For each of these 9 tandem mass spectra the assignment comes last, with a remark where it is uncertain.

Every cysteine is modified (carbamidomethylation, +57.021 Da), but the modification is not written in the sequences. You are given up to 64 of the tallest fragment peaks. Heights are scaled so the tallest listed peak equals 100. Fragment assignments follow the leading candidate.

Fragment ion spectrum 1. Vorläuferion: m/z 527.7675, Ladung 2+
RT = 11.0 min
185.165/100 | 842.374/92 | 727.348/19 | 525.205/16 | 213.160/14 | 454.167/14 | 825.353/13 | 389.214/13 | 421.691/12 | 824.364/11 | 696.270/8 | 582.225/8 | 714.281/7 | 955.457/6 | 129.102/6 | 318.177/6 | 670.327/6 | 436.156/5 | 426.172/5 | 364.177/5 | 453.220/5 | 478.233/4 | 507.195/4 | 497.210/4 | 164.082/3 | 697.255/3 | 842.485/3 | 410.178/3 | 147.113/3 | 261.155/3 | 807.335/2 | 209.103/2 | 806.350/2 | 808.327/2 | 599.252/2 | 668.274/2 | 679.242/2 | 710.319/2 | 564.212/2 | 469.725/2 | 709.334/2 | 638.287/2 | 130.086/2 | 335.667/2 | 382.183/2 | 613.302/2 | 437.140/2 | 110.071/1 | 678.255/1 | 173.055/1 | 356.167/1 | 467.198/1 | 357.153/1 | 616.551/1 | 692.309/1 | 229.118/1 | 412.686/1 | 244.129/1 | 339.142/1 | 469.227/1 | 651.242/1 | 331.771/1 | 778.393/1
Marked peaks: 147.113 (y1 +K); 261.155 (y2 +N); 318.177 (y3 +G); 389.214 (y4 +A); 613.302 (y6 +SH); 670.327 (y7 +G); 335.667 (y7(2+)); 727.348 (y8 +G); 364.177 (y8(2+)); 842.374 (y9 +N(+0.98)); 421.691 (y9(2+)); 955.457 (y10 +I); 478.233 (y10(2+)); 213.160 (b2 +VI); 129.102 (y1-H2O); 130.086 (y1-NH3); 244.129 (y2-NH3); 709.334 (y8-H2O); 710.319 (y8-NH3); 824.364 (y9-H2O); 825.353 (y9-NH3); 412.686 (y9-H2O(2+)); 469.227 (y10-H2O(2+)); 185.165 (a2); 173.055 (int N(+0.98)G); 209.103 (int HA); 229.118 (int IN(+0.98)); 339.142 (int GGSH); 110.071 (imm. H)
Top hit: VIN(+0.98)GGSHAGNK
Reliability: confident

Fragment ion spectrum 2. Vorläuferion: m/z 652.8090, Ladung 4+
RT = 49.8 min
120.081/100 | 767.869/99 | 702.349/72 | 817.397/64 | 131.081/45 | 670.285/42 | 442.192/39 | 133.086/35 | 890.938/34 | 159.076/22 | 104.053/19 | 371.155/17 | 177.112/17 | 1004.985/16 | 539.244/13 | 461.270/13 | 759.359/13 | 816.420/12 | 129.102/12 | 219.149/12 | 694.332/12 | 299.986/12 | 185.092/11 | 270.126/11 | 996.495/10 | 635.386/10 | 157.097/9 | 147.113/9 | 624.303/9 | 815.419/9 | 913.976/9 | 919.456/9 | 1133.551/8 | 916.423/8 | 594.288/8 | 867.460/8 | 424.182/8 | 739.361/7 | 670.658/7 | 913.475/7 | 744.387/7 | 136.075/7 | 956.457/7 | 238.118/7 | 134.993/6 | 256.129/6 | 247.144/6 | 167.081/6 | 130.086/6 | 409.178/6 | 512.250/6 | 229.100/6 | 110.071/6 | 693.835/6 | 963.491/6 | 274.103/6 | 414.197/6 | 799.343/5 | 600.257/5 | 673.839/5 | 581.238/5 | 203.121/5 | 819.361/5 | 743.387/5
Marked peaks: 147.113 (y1 +K); 461.270 (y4 +NSL); 739.361 (y6 +YD); 867.460 (y7 +K); 996.495 (y8 +E); 1133.551 (y9 +H); 624.303 (y10(2+) +N); 673.839 (y11(2+) +V); 702.349 (y12(2+) +G); 767.869 (y13(2+) +M); 512.250 (y13(3+)); 817.397 (y14(2+) +V); 890.938 (y15(2+) +F); 594.288 (y15(3+)); 956.457 (y16(2+) +M); 1004.985 (y17(2+) +P); 159.076 (b2 +SA); 256.129 (b3 +P); 414.197 (b5 +SA); 600.257 (b7 +DA); 129.102 (y1-H2O); 130.086 (y1-NH3); 693.835 (y12-NH3(2+)); 759.359 (y13-NH3(2+)); 238.118 (b3-H2O); 131.081 (a2); 157.097 (int GV); 167.081 (int PS-H2O); 185.092 (int PS); 219.149 (int FV-CO); 229.100 (int PM); 247.144 (int FV); 274.103 (int SAD); 371.155 (int PSAD); 442.192 (int PSADA); 539.244 (int PSADAP); 104.053 (imm. M); 110.071 (imm. H); 120.081 (imm. F); 136.075 (imm. Y)
Top hit: SAPSADAPMFVMGVNHEKYDNSLK
Reliability: confident

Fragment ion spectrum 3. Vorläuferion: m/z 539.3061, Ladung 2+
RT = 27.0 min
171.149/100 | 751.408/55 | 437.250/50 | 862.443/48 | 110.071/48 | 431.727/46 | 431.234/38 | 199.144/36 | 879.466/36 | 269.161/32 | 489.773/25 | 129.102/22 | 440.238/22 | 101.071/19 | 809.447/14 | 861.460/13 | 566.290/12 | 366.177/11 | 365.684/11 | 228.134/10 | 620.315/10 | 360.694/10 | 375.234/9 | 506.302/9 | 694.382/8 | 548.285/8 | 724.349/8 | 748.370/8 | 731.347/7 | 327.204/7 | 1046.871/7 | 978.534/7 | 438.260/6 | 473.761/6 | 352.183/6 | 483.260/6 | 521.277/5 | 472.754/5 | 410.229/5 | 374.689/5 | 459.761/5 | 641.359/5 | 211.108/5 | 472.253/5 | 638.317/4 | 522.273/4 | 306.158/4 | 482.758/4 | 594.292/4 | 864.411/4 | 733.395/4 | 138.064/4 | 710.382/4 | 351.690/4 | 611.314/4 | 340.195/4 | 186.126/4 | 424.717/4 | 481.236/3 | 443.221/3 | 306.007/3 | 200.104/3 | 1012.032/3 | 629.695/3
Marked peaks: 269.161 (y2 +HL); 340.195 (y3 +A); 437.250 (y4 +P); 566.290 (y5 +E); 694.382 (y6 +K); 751.408 (y7 +G); 879.466 (y8 +Q); 440.238 (y8(2+)); 978.534 (y9 +V); 489.773 (y9(2+)); 199.144 (b2 +VV); 327.204 (b3 +Q); 641.359 (b6 +GKE); 809.447 (b8 +PA); 473.761 (b9(2+) +H); 548.285 (y5-H2O); 733.395 (y7-H2O); 861.460 (y8-H2O); 862.443 (y8-NH3); 431.234 (y8-H2O(2+)); 431.727 (y8-NH3(2+)); 171.149 (a2); 228.134 (int VQ); 306.158 (int PAH); 443.221 (int QGKE); 101.071 (imm. Q); 110.071 (imm. H)
Top hit: VVQGKEPAHL
Reliability: confident

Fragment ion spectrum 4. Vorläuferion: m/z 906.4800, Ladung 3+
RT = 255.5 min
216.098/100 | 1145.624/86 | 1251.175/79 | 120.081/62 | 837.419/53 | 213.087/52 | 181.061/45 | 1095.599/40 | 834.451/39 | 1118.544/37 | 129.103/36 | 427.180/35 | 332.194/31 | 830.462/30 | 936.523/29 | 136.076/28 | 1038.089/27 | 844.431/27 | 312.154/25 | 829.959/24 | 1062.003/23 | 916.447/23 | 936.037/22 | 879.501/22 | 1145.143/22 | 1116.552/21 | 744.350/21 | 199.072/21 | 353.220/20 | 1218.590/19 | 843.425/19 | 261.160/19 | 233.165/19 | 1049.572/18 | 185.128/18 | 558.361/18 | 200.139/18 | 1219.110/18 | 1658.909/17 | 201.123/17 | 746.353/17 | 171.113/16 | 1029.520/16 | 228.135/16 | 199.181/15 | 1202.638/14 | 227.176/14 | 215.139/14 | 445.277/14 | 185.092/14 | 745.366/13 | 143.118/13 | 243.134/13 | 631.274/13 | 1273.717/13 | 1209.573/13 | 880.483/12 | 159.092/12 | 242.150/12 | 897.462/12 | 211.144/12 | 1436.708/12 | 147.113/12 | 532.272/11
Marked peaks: 147.113 (y1 +K); 332.194 (y3 +NA); 445.277 (y4 +I); 558.361 (y5 +I); 1145.624 (y10); 1273.717 (y11 +K); 1658.909 (y16); 829.959 (y16(2+)); 879.501 (y17(2+) +V); 936.037 (y18(2+) +L); 1038.089 (y20(2+) +GF); 1095.599 (y21(2+) +D); 1145.143 (y22(2+) +V); 1202.638 (y23(2+) +D); 1251.175 (y24(2+) +P); 834.451 (y24(3+)); 216.098 (b2 +SQ); 129.103 (y1-H2O); 200.139 (y2-H2O); 201.123 (y2-NH3); 199.072 (b2-NH3); 312.154 (int PDV); 427.180 (int PDVD); 631.274 (int PDVDGF); 120.081 (imm. F); 830.462 (y16(2+) iso1)
Top hit: SQPDVDGFLVGGASLKPEFVDIINAK isolated at M+1
Reliability: probable

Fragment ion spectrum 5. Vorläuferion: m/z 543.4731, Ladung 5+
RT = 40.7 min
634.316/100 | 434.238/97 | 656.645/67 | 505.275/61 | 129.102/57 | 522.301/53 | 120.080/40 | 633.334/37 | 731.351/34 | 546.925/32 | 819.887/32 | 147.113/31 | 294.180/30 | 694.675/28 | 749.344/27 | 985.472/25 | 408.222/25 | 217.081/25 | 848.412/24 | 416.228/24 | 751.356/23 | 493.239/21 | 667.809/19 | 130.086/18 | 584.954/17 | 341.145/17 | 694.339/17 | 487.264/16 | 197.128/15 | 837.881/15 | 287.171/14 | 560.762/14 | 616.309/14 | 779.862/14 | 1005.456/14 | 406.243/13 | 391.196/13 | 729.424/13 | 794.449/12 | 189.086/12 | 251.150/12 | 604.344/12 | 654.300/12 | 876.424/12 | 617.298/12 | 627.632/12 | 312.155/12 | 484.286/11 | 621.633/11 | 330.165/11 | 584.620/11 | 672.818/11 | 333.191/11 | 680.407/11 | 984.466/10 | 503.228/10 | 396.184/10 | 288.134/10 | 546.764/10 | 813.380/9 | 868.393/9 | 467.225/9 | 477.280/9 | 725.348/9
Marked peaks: 147.113 (y1 +K); 294.180 (y2 +F); 408.222 (y3 +N); 634.316 (y5 +PE); 749.344 (y6 +D); 848.412 (y7 +V); 985.472 (y8 +H); 493.239 (y8(2+)); 751.356 (y12(2+)); 819.887 (y13(2+) +H); 546.925 (y13(3+)); 876.424 (y14(2+) +L); 584.620 (y14(3+)); 627.632 (y15(3+) +E); 984.466 (y16(2+) +S); 656.645 (y16(3+)); 694.339 (y17(3+) +L); 287.171 (b3 +KGT); 434.238 (b4 +F); 505.275 (b5 +A); 633.334 (b6 +Q); 129.102 (y1-H2O); 130.086 (y1-NH3); 391.196 (y3-NH3); 416.228 (b4-H2O); 487.264 (b5-H2O); 616.309 (b6-NH3); 406.243 (a4); 477.280 (a5); 189.086 (int SE-CO); 217.081 (int SE); 251.150 (int LH); 312.155 (int VDP); 330.165 (int LSE); 341.145 (int PEN); 467.225 (int SELH); 120.080 (imm. F); 584.954 (y14(3+) iso1); 694.675 (y17(3+) iso1)
Top hit: KGTFAQLSELHCDKLHVDPENFK
Reliability: confident

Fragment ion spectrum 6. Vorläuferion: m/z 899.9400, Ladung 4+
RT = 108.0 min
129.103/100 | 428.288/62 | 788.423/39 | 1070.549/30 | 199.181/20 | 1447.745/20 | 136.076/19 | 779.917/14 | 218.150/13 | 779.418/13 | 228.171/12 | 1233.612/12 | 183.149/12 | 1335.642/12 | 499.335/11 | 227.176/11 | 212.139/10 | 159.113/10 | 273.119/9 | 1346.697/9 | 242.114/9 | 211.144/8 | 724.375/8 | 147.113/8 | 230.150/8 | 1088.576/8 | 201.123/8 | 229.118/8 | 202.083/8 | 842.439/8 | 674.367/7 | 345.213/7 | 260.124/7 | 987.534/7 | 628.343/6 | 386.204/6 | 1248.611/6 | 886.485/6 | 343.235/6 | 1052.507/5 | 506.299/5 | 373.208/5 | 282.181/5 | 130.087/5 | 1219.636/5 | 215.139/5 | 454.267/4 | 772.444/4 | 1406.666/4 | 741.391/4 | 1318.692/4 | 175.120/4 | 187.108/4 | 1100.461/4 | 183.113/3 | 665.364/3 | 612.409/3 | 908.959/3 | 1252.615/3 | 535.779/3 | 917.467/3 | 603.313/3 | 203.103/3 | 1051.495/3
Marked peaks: 147.113 (y1 +K); 218.150 (y2 +A); 428.288 (y4 +PL); 612.409 (y6 +LA); 772.444 (y7 +C); 886.485 (y8 +N); 987.534 (y9 +T); 1088.576 (y10 +T); 1248.611 (y11 +C); 1335.642 (y12 +S); 917.467 (y17(2+)); 129.103 (y1-H2O); 130.087 (y1-NH3); 201.123 (y2-NH3); 908.959 (y17-NH3(2+)); 273.119 (int SNA); 282.181 (int LAP); 386.204 (int ISNA); 136.076 (imm. Y)
Top hit: FVMGVN(+0.98)HEKYDNSLKIISNASCTTNCLAPLAK
Reliability: unlikely
Alternatives: FVMGVNHEKYDN(+0.98)SLKIISNASCTTNCLAPLAK (unlikely); FVMGVNHEKYDNSLKIISN(+0.98)ASCTTNCLAPLAK (unlikely); FVMGVNHEKYDNSLKIISNASCTTNCLAPLAK isolated at M+1 (unlikely)

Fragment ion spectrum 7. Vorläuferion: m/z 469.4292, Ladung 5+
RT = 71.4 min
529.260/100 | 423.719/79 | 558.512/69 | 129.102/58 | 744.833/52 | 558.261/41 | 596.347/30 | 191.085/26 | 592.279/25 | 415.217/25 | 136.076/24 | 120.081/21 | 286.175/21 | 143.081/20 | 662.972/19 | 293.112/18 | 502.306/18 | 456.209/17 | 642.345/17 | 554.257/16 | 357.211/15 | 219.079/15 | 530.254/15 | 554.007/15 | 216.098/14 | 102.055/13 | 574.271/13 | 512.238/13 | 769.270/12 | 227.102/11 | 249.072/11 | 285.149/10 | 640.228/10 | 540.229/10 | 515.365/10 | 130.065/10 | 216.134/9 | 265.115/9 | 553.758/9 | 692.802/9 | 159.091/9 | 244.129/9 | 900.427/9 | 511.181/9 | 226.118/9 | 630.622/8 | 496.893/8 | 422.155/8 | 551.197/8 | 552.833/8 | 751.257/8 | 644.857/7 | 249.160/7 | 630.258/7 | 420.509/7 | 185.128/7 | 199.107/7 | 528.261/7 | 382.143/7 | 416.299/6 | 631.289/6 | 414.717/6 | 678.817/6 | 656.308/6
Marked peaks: 249.072 (y2 +DD); 423.719 (y7(2+)); 574.271 (y9(2+) +WD); 744.833 (y12(2+) +PED); 496.893 (y12(3+)); 592.279 (y15(3+) +ASK); 630.622 (y16(3+) +D); 662.972 (y17(3+) +P); 357.211 (b3 +IKD); 285.149 (b5(2+) +PD); 414.717 (y7-H2O(2+)); 456.209 (int KDPD); 102.055 (imm. E); 159.091 (imm. W)
Top hit: IKDPDASKPEDWDERAKIDD
Reliability: probable

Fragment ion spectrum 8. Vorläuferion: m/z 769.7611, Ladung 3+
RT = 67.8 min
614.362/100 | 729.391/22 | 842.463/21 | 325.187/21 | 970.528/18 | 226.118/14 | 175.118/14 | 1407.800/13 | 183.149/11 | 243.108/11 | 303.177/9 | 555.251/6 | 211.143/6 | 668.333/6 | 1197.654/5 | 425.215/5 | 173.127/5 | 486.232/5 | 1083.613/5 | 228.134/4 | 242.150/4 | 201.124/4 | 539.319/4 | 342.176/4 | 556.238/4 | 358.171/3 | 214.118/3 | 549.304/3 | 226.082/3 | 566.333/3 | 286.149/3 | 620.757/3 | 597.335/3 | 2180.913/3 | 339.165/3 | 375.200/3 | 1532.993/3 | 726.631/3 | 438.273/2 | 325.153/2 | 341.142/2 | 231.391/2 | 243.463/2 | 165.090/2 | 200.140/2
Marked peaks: 175.118 (y1 +R); 303.177 (y2 +Q); 614.362 (y5 +PTI); 729.391 (y6 +D); 842.463 (y7 +I); 970.528 (y8 +Q); 1083.613 (y9 +L); 1197.654 (y10 +N); 1407.800 (y12 +PL); 358.171 (b3 +(+43.01)-TVN); 486.232 (b4 +Q); 286.149 (y2-NH3); 597.335 (y5-NH3); 226.118 (b2-H2O); 341.142 (b3-NH3); 555.251 (b5-H2O); 556.238 (b5-NH3); 668.333 (b6-H2O); 173.127 (int SL-CO); 183.149 (int PL-CO); 200.140 (int LN-CO); 201.124 (int SL); 211.143 (int PL); 214.118 (int VN); 228.134 (int LN); 242.150 (int LQ); 243.108 (int NQ); 325.187 (int PLN); 342.176 (int VNQ); 438.273 (int PLNL)
Top hit: (+43.01)-TVNQSLLTPLNLQIDPTIQR
Reliability: confident

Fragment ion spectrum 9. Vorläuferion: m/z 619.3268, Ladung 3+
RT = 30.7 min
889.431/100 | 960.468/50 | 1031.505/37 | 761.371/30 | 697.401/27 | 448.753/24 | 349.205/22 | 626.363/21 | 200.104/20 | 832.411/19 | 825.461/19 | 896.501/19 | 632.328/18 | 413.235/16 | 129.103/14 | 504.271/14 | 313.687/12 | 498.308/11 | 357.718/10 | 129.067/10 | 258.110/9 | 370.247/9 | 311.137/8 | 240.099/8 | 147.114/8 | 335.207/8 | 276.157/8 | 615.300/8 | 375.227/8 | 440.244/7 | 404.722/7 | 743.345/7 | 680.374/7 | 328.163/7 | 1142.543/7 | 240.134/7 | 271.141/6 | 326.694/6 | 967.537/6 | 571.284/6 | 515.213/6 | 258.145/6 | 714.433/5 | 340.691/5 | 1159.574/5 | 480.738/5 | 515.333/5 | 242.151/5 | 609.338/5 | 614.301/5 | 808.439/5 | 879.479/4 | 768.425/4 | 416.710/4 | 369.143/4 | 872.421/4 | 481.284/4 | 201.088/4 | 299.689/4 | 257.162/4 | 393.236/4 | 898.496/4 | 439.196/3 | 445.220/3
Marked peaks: 147.114 (y1 +K); 276.157 (y2 +E); 375.227 (y3 +V); 504.271 (y4 +E); 632.328 (y5 +Q); 761.371 (y6 +E); 832.411 (y7 +A); 416.710 (y7(2+)); 889.431 (y8 +G); 445.220 (y8(2+)); 960.468 (y9 +A); 480.738 (y9(2+)); 1031.505 (y10 +A); 1159.574 (y11 +Q); 257.162 (b2 +KQ); 370.247 (b3 +L); 498.308 (b4 +Q); 626.363 (b5 +Q); 313.687 (b5(2+)); 697.401 (b6 +A); 349.205 (b6(2+)); 825.461 (b7 +Q); 413.235 (b7(2+)); 896.501 (b8 +A); 448.753 (b8(2+)); 967.537 (b9 +A); 129.103 (y1-H2O); 258.145 (y2-H2O); 615.300 (y5-NH3); 1142.543 (y11-NH3); 571.284 (y11-H2O(2+)); 240.134 (b2-NH3); 481.284 (b4-NH3); 609.338 (b5-NH3); 680.374 (b6-NH3); 340.691 (b6-NH3(2+)); 808.439 (b7-NH3); 404.722 (b7-NH3(2+)); 879.479 (b8-NH3); 440.244 (b8-NH3(2+)); 129.067 (int AG); 200.104 (int QA); 201.088 (int AE); 240.099 (int EQ-H2O); 242.151 (int QL); 258.110 (int EQ); 271.141 (int AQA); 328.163 (int QQA)
Top hit: KQLQQAQAAGAEQEVEK
Reliability: confident

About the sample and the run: Sample: Homo sapiens. The technique used to fragment the peptides was HCD.